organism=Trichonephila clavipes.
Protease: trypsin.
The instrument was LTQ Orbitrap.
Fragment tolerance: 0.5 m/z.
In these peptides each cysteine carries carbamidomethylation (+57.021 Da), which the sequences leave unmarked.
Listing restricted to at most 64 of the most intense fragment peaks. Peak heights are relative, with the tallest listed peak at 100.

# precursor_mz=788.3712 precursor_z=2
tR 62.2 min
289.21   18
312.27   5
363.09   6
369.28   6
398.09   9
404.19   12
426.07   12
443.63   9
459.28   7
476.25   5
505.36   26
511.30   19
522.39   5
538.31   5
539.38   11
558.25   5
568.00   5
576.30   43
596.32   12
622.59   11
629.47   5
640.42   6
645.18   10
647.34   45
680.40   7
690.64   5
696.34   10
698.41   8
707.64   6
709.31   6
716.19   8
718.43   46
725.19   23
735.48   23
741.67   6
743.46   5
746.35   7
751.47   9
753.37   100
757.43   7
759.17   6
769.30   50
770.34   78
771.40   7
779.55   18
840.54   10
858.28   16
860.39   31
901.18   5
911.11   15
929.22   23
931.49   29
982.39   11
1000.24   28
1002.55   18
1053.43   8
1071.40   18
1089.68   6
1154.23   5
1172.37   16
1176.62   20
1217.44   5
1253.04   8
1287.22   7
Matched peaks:
769.30	b10-H2O
718.43	y8
647.34	y7
576.30	y6
860.39	y10
931.49	y11
505.36	y5
929.22	b12
1176.62	y14
1071.40	b14
779.55	precursor-H2O++
1002.55	y12
289.21	y3
858.28	b11
1172.37	b15
404.19	y4
982.39	b13-H2O
840.54	b11-H2O
645.18	b8
1053.43	b14-H2O
698.41	b9-H2O
716.19	b9
459.28	a6
1089.68	y13
558.25	y6-H2O
629.47	y7-H2O
ID: GLGGDSSAAAAAAATDGGR, very strong, 99%
Modifications: none
Elemental formula: C61H102N22O27
Theoretical neutral mass: 1574.7285 Da
Mass error: -0.4 ppm
Matched intensity: 50%
Bonds covered: 11 of 18
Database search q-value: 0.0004
From protein: Major ampullate spidroin 3C variant 1 (MaSp3C1, A0A8X7BMM6)
Species: Trichonephila clavipes
Observed mass: 1574.728 Da